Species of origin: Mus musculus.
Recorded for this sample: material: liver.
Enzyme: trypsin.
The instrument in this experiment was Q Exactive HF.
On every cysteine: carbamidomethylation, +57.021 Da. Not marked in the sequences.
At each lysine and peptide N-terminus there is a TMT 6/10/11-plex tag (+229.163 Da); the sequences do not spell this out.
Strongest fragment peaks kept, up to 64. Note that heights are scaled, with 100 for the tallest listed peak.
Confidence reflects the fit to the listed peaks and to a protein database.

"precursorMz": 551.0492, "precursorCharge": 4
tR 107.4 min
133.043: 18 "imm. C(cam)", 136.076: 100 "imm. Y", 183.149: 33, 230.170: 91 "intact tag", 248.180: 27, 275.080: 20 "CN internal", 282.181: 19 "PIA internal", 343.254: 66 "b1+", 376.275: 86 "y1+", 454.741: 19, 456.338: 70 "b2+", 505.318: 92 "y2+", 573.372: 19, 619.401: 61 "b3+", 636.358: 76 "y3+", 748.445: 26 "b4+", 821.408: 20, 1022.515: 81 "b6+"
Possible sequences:
1. LLYECNPIAYVMEK (prob. 99%)
Mods: only the fixed ones | Chemical formula: C95[13C]8H163N19[15N]2O27S2 | Precursor mass error: -0.0 ppm | Backbone bonds with an ion: 8 of 13 | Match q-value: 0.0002 | Order not shown by the fragments: C5-N6, P7-V11